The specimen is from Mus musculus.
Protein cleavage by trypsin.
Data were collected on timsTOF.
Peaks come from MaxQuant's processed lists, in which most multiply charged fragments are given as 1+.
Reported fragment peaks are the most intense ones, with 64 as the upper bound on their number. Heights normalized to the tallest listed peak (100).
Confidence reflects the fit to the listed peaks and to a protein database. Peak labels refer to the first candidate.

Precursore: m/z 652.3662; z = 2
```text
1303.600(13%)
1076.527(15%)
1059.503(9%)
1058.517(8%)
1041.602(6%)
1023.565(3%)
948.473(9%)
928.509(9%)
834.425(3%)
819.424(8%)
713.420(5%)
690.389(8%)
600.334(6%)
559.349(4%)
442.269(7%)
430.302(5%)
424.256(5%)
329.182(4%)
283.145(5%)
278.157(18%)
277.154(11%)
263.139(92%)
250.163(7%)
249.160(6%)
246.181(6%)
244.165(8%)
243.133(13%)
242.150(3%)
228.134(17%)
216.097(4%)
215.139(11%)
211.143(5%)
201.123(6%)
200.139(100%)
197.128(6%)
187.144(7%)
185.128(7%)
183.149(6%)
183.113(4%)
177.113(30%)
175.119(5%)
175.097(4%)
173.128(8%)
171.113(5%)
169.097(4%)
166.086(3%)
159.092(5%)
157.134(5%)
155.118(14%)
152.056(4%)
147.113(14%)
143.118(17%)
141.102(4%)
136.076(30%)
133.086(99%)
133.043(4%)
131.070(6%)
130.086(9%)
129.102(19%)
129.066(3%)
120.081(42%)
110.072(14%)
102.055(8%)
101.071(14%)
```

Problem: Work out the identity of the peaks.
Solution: 166.086 y1 +F | 263.139 y2 +P | 600.334 b5 | 713.420 b6 +L | 928.509 b8 +SQ | 1041.602 b9 +L | 101.071 imm(Q) | 102.055 imm(E) | 120.081 imm(F)

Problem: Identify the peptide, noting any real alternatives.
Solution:
#1 KTQEILSQLPF 99%

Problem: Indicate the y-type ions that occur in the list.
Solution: y1 and y2.

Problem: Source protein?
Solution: Glutaredoxin-1 (Glrx, Q9QUH0), residues 28 to 38.